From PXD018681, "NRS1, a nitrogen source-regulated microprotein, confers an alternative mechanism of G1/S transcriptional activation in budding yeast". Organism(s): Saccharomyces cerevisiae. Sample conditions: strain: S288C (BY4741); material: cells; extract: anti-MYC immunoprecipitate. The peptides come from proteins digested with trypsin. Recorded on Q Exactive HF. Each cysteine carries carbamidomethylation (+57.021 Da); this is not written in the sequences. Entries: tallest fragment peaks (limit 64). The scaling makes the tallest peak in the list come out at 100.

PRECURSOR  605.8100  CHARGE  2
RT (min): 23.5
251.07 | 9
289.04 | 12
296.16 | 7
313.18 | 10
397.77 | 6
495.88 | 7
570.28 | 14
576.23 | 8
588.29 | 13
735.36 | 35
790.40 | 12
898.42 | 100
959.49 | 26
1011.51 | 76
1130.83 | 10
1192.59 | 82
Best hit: QAIYTRATASE
ID confidence: 90%
Other possibilities: -
PTMs: none; Chemical formula: C51H83N15O19; Bond coverage: 3 of 10; From protein: Small ribosomal subunit protein eS25A (RPS25A, Q3E792); Protein positions: 98-108; Taxon: Saccharomyces cerevisiae; Residues the ladder does not order: Q1-A2, T5-E11
Peak identities:
251.07 | 9 [unassigned]
289.04 | 12 [unassigned]
296.16 | 7 [b3-NH3]
313.18 | 10 [b3]
397.77 | 6 [unassigned]
495.88 | 7 [unassigned]
570.28 | 14 [unassigned]
576.23 | 8 [unassigned]
588.29 | 13 [unassigned]
735.36 | 35 [y7]
790.40 | 12 [unassigned]
898.42 | 100 [y8]
959.49 | 26 [b9-NH3]
1011.51 | 76 [y9]
1130.83 | 10 [unassigned]
1192.59 | 82 [unassigned]